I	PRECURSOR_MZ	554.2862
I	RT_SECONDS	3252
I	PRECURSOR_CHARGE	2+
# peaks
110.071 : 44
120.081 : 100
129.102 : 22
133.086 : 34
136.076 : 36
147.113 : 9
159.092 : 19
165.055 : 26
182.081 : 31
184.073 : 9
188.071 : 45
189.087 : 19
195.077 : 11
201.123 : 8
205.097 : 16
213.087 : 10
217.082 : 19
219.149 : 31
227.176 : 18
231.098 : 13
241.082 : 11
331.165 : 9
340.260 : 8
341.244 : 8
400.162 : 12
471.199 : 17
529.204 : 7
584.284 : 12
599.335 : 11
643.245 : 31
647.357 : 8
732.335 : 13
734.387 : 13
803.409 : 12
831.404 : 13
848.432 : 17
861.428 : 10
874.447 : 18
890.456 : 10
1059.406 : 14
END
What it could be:
#1 FVFDHALMK, 90%
Modified residues: none | Chemical formula: C53H78N12O12S | Calculated monoisotopic mass: 1106.5583 Da | Precursor error: -0.4 ppm | Backbone bonds with an ion: 3 of 8 | Measured neutral mass: 1106.558 Da | Residues whose order the peaks leave open: F1-V2, F3-D4, H5-M8
Marked peaks:
110.071  imm(H)
120.081  imm(F)
129.102  y1-H2O
147.113  y1
219.149  a2
400.162  internal FDH
471.199  internal FDHA
599.335  y5
861.428  y7

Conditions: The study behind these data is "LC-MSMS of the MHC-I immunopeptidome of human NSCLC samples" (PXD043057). Origin (species): Homo sapiens. Protease: none. MS instrument: orbitrap.